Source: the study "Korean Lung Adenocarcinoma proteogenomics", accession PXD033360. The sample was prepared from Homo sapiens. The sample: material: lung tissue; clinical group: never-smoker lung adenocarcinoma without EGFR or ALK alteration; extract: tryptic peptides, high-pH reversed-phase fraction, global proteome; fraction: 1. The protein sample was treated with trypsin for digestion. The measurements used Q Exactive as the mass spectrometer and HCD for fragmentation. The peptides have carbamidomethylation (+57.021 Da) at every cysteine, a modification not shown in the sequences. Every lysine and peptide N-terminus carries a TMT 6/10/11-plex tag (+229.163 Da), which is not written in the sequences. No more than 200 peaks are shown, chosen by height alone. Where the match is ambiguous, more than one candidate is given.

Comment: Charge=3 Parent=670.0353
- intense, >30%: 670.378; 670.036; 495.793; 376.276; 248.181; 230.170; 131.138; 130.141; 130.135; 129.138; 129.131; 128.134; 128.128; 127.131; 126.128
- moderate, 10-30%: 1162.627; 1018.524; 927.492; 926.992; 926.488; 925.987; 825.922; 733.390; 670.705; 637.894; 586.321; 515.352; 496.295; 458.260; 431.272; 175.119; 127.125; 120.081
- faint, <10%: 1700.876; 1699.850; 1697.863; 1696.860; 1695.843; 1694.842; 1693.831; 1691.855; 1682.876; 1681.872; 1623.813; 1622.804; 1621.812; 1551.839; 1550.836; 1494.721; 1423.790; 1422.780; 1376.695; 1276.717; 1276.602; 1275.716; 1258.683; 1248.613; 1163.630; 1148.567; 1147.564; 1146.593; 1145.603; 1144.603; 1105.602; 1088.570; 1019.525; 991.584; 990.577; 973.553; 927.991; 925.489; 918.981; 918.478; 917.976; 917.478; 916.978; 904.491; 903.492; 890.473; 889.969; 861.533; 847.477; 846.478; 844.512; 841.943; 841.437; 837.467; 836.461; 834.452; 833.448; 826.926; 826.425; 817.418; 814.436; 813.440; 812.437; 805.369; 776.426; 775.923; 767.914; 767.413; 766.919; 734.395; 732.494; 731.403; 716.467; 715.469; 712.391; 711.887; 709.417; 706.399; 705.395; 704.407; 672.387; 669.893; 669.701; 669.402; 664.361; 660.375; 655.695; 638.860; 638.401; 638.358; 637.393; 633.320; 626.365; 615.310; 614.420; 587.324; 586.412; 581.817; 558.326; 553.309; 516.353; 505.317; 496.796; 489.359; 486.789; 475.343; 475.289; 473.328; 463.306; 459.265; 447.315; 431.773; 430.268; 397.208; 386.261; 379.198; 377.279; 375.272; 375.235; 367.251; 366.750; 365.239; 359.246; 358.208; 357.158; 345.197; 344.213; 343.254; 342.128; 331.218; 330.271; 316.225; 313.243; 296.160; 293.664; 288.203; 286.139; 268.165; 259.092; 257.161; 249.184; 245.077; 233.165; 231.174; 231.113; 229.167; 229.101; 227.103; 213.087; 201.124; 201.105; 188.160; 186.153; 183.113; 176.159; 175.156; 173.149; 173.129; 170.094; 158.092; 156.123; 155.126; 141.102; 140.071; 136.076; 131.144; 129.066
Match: PMQFLGDEETVRK
Confidence: firm
Chemical formula: C83[13C]8H148N20[15N]2O26S
Calculated monoisotopic mass: 2007.0865 Da
Intensity explained: 66%
Interpreted peaks: intact tag 230.170; p+++ 670.036; reporter ion 129.138; reporter ion 126.128; reporter ion 128.134; reporter ion 128.128; reporter ion 127.131; reporter ion 130.141; y1+ 376.276; reporter ion 129.131; reporter ion 130.135; reporter ion 131.138; y6++ 495.793; b3+ 586.321; reporter ion 127.125; b4+ 733.390; b7+ 1018.524; y8+ 1162.627; immonium F 120.081; y5++ 431.272; y2-NH3+ 515.352; y6++ isotope 496.295; b2+ 458.260; y4++ 366.750; y10+ 1422.780; b7+ isotope 1019.525; y6+ 990.577; b5+ 846.478; intact tag isotope 231.174; y9+ 1275.716; int. TV 201.124; y4-NH3+ 715.469; a2+ 430.268; b8+ 1147.564; y3-NH3+ 614.420; a4+ 705.395; y10++ 711.887; y1+ isotope 377.279; b4+ isotope 734.395; y11-NH3++ 767.413; y8-NH3+ 1145.603; b3+ isotope 587.324; int. TV-CO 173.129; a3+ 558.326; y8+ isotope 1163.630; y6-H2O++ 486.789; y10+ isotope 1423.790; y5-NH3+ 844.512; y9++ isotope 638.860; y5++ isotope 431.773; y9+ isotope 1276.717; b6+ isotope 904.491; y6-NH3+ 973.553; b6+ 903.492; y12+ 1681.872; y11++ 775.923; y4+ 732.494; y11-H2O++ 766.919; b9+ 1276.602; y11-NH3++ isotope 767.914; b8+ isotope 1148.567; y7+ 1105.602; y4++ isotope 367.251; y3++ 316.225; y6+ isotope 991.584; y12++ 841.437; y10++ isotope 712.391; b5+ isotope 847.477; int. TV-H2O 183.113; p-NH3+++ 664.361; y11++ isotope 776.426; y9++ 638.358; y5+ 861.533; y11+ isotope 1551.839; y11+ 1550.836; int. DE 245.077; b2+ isotope 459.265; reporter ion 131.144; int. LGD 286.139; y12++ isotope 841.943; y12+ isotope 1682.876; y8++ 581.817; a4+ isotope 706.399; y7-NH3+ 1088.570; y2-NH3+ isotope 516.353; y1-NH3+ 359.246; int. EE 259.092; y7++ 553.309; a9+ 1248.613; y6++ 2nd isotope 496.796; y8-H2O+ 1144.603; y4-NH3+ isotope 716.467; y9-NH3+ 1258.683